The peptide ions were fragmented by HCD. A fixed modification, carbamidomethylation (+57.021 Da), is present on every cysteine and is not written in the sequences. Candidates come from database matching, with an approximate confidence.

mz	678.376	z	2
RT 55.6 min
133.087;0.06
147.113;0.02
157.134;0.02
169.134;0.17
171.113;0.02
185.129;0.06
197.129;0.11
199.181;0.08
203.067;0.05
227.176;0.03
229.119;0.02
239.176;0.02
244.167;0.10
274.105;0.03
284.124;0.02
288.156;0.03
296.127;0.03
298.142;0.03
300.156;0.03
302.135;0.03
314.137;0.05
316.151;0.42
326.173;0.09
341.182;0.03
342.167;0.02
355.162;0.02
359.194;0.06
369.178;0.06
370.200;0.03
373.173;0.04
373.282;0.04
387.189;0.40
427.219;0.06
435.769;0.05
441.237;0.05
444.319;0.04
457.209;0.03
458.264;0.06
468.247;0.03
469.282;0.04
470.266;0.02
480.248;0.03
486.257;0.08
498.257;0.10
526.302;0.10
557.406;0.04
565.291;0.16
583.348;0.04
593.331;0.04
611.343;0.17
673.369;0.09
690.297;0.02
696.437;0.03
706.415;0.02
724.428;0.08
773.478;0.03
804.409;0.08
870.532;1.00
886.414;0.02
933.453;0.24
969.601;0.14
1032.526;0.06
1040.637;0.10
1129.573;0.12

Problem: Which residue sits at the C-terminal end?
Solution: K (lysine).

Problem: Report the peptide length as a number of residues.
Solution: 13 residues.

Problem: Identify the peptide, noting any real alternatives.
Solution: LLPVEMFGPGAPK
Chance of being right: 99%
Also possible: none in contention

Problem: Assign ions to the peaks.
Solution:
147.113 y1
199.181 a2
227.176 b2
244.167 y2
326.173 PVE internal
469.282 y5
526.302 y6
565.291 y11++
673.369 y7
804.409 y8
933.453 y9
1032.526 y10
1129.573 y11

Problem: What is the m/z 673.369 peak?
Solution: What appears at m/z 673.369 is y7, namely the last 7 residues (FGPGAPK), charge 1+.

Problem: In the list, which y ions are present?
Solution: y1, y2, y5, y6, y7, y8, y9, y10 and y11.

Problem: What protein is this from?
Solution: Protein phosphatase 1E (PPM1E, Q8WY54), residues 586 to 598.

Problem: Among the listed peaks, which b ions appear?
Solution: b2.